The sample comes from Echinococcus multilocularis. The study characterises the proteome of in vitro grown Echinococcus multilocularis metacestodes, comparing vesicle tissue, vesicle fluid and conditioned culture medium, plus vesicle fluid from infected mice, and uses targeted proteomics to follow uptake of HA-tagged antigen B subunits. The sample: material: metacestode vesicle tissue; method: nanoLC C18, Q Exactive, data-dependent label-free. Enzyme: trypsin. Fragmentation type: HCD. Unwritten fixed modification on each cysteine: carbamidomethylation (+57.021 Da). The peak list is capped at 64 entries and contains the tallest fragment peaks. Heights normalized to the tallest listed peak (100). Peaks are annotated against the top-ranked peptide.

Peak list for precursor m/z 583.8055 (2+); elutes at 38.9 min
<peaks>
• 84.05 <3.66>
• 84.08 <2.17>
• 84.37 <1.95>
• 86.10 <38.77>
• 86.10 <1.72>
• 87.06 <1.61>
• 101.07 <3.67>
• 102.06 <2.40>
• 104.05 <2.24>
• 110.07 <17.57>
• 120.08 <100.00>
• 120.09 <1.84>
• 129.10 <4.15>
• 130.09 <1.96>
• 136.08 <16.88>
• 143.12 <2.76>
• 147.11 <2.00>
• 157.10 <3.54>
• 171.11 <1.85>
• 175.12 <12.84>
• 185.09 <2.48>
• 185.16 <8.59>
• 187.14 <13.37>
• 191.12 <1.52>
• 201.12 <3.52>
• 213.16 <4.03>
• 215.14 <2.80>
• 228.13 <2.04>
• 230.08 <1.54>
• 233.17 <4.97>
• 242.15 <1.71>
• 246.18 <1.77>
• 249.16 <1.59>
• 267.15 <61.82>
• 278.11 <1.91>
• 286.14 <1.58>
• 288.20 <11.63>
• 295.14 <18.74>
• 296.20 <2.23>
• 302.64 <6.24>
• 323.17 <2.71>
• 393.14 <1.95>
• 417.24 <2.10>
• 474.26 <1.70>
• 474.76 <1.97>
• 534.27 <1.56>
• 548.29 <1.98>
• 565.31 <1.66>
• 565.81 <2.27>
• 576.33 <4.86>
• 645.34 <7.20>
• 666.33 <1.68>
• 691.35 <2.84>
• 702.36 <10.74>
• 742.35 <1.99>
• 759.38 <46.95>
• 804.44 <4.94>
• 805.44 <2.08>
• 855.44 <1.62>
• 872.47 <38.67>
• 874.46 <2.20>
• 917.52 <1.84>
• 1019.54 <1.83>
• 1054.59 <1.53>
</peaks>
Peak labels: 175.12 [y1 +R], 288.20 [y2 +L], 417.24 [y3 +E], 548.29 [y4 +M], 645.34 [y5 +P], 323.17 [y5^2], 702.36 [y6 +G], 759.38 [y7 +G], 872.47 [y8 +L], 1019.54 [y9 +F], 295.14 [b2 +FF], 742.35 [y7-NH3], 855.44 [y8-NH3], 267.15 [a2], 143.12 [int LG-CO], 171.11 [int LG], 228.13 [int LGG], 84.05 [immonium E-H2O], 86.10 [immonium L/I], 102.06 [immonium E], 104.05 [immonium M], 120.08 [immonium F]
Likeliest peptide: FFLGGPMELR, 99%
Chemical formula: C55H83N13O13S | Precursor error: +0.9 ppm | Share of listed intensity explained: 71% | Bonds covered: 9 of 9 | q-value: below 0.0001 | Protein match: Sorting and assembly machinery component 50 (EmuJ_000320200, A0A068Y267) | Location: 324-333 | Residues whose order the peaks leave open: none